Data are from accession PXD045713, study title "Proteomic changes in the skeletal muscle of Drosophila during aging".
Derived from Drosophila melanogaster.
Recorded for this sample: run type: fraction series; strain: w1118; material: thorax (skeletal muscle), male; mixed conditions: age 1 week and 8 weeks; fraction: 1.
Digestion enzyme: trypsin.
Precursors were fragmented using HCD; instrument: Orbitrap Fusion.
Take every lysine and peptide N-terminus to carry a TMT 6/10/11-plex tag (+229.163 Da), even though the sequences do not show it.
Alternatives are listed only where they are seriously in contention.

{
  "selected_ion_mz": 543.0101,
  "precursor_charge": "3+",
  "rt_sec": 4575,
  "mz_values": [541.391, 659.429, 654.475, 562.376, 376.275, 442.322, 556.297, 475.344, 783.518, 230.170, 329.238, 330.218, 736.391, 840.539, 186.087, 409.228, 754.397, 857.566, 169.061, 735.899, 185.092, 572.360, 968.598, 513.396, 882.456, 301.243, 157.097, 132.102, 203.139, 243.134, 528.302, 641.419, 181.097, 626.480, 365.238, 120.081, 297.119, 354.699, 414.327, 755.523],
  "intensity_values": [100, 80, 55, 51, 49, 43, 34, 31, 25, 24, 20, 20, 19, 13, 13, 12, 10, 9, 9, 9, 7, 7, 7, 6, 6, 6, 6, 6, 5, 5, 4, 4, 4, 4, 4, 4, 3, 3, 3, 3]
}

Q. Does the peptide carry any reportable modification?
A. None.

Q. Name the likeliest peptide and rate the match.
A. VIVIEGQPSVK
Match confidence: 0.99

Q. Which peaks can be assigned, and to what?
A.
mz,ion
157.097,int PS-28
185.092,int PS
186.087,int GQ
230.170,whole tag
243.134,int IE
301.243,a1
329.238,b1
330.218,y4(2+)
376.275,y1
414.327,a2
442.322,b2
475.344,y2
513.396,a3
541.391,b3
562.376,y3
626.480,a4
641.419,y4-18
654.475,b4
659.429,y4
755.523,a5
783.518,b5
840.539,b6
968.598,b7